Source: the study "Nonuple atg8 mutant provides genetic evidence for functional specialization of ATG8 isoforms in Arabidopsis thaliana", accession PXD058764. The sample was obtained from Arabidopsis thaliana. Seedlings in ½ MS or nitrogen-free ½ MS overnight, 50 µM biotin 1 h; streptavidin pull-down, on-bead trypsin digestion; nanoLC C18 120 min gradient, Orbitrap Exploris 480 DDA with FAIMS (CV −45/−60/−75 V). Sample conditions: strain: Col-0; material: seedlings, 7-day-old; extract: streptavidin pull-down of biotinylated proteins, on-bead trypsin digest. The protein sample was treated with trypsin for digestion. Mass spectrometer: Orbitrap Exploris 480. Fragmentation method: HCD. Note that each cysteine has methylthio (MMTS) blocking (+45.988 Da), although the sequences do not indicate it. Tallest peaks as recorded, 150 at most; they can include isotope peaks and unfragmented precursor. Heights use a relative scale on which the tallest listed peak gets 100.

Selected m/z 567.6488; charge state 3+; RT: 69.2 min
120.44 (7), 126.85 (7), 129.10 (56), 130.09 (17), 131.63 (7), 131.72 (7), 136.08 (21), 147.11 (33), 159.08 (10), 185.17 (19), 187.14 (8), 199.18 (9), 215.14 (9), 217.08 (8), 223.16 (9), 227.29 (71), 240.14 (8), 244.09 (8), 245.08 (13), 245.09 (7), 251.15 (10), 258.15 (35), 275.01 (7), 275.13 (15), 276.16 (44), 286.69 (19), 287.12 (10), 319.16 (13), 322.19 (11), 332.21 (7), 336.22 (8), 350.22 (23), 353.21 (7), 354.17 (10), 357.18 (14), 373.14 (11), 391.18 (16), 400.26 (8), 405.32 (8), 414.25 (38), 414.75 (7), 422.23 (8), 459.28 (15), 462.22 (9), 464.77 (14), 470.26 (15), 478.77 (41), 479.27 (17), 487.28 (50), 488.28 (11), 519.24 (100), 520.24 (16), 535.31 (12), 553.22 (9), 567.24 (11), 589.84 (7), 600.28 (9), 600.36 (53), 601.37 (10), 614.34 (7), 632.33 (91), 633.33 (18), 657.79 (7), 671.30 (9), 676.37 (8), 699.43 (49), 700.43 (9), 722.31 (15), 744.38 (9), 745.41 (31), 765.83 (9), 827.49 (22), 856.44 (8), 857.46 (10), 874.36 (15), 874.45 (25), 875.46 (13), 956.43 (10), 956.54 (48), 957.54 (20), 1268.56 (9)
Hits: {"IVHHIVQELLGADEK": "very high"}
Modifications: none
Molecular formula: C76H125N21O23
Calculated monoisotopic mass: 1699.9257 Da
Intensity explained: 72%
Backbone bonds with an ion: 12 of 14
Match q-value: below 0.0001
Order taken from the database: I1-H3
Interpreted peaks: 129.10 [y1-H2O]; 130.09 [y1-NH3]; 147.11 [y1]; 185.17 [a2]; 217.08 [DE-CO internal]; 223.16 [HI-CO internal]; 244.09 [GAD internal]; 245.08 [DE internal]; 251.15 [HI internal]; 258.15 [y2-H2O]; 275.13 [HH internal]; 276.16 [y2]; 332.21 [b3-H2O]; 350.22 [b3]; 357.18 [VQE internal]; 373.14 [GADE internal]; 391.18 [y3]; 414.25 [b7 2+]; 414.75 [b7 2+ isotope]; 459.28 [a4]; 462.22 [y4]; 470.26 [b8-NH3 2+]; 478.77 [b8 2+]; 479.27 [b8 2+ isotope]; 487.28 [b4]; 488.28 [b4 isotope]; 519.24 [y5]; 520.24 [y5 isotope]; 535.31 [b9 2+]; 600.36 [b5]; 601.37 [b5 isotope]; 632.33 [y6]; 633.33 [y6 isotope]; 676.37 [y12 2+]; 699.43 [b6]; 700.43 [b6 isotope]; 745.41 [y7]; 827.49 [b7]; 856.44 [y8-H2O]; 874.45 [y8]; 875.46 [y8 isotope]; 956.54 [b8]; 957.54 [b8 isotope]